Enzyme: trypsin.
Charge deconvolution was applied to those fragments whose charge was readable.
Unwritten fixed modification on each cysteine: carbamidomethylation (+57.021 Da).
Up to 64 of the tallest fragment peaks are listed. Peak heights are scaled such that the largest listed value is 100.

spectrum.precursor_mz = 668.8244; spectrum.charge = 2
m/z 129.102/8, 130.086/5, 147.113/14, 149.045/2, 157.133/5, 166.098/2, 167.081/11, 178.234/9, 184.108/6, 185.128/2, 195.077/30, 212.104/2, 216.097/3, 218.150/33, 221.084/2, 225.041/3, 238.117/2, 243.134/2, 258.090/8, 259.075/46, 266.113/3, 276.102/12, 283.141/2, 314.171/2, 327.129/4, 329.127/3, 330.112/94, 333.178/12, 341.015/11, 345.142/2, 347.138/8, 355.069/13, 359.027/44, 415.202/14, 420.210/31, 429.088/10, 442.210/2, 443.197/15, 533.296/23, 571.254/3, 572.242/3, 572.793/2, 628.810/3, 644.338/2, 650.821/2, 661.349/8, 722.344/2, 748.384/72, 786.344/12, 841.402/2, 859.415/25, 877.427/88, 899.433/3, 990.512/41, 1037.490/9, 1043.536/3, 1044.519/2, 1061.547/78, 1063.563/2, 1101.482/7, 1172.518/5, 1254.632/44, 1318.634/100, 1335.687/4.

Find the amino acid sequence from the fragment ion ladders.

The precursor at m/z 668.8244 with charge 2+ has a neutral mass of 1335.634 Da.

From a start of water plus a proton (19.018), the y ions read from the C-terminal end:
y1 147.113: +128.095 = K
y2 218.150: +71.037 = A
y3 333.178: +115.028 = D
y4 420.210: +87.032 = S
y5 533.296: +113.086 = L/I
y6 661.349: +128.053 = Q
y7 748.384: +87.035 = S
y8 877.427: +129.043 = E
y9 990.512: +113.085 = L/I
y10 1061.547: +71.035 = A
Between the last y ion and the whole peptide (MH+): 275.09 = a gap that could be M(+15.99) + Q

Start at 1.007 (a proton) and follow the b series from the N-terminus:
b2 276.102: +275.095 = a gap that could be M(+15.99) + Q
b3 347.138: +71.036 = A

Reading, N- to C-terminus: [275.095]ALESQLSDAK (unresolved stretches are given as masses). I and L are not distinguished.

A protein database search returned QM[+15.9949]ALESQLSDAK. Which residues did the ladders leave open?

QM[+15.9949] weighs 275.094, for the gap of 275.095.
Whole peptide: calculated 1335.634 Da, measured 1335.634.

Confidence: 99%
Labelled peaks: y1-H2O 129.102; y1-NH3 130.086; y1 147.113; internal AL-CO 157.133; internal AL 185.128; b2-CH4SO 212.104; internal SQ 216.097; y2 218.150; internal LE 243.134; b2-H2O 258.090; b2-NH3 259.075; b2 276.102; b3-CH4SO 283.141; internal ALE 314.171; internal ESQ-H2O 327.129; b3-H2O 329.127; b3-NH3 330.112; y3 333.178; internal ESQ 345.142; b3 347.138; y4 420.210; b4-H2O 442.210; b4-NH3 443.197; y5 533.296; b5-H2O 571.254; b5-NH3 572.242; y6 661.349; y7 748.384; b7-H2O 786.344; y8-H2O 859.415; y8 877.427; b8-H2O 899.433; y9 990.512; y10-H2O 1043.536; y10-NH3 1044.519; y10 1061.547; b10-H2O 1101.482; b11-H2O 1172.518